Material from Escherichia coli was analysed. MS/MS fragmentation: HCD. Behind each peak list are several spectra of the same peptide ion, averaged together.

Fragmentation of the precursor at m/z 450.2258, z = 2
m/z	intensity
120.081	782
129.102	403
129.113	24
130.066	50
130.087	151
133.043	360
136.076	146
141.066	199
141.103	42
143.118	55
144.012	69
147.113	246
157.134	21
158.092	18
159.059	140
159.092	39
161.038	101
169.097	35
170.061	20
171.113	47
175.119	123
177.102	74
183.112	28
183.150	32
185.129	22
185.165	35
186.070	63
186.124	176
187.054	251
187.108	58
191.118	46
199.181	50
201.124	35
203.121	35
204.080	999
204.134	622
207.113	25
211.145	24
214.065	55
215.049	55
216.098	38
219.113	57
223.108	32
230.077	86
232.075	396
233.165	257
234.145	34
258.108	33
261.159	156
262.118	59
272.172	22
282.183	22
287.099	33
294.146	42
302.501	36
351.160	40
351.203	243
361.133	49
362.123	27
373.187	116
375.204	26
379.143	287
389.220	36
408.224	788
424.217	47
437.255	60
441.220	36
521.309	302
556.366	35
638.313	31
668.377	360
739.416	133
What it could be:
#1 C[+57.0215]AFIGFGK [99%]
Modified residues: carbamidomethylation on C1
Formula: C42H62N10O10S
Organism: Escherichia coli
Identified fragments: {"147.113": "y1 +K", "204.134": "y2 +G", "351.203": "y3 +F", "408.224": "y4 +G", "521.309": "y5 +I", "261.159": "y5^2", "668.377": "y6 +F", "739.416": "y7 +A", "232.075": "b2 +C[+57.0215]A", "379.143": "b3 +F", "129.102": "y1-H2O", "130.087": "y1-NH3", "186.124": "y2-H2O", "187.108": "y2-NH3", "214.065": "b2-H2O", "361.133": "b3-H2O", "133.043": "a1", "204.080": "a2", "441.220": "parent-H2O^2", "143.118": "internal IG-CO", "171.113": "internal IG", "191.118": "internal AF-CO", "219.113": "internal AF", "262.118": "internal GFG", "375.204": "internal IGFG", "389.220": "internal AFIG", "120.081": "immonium F"}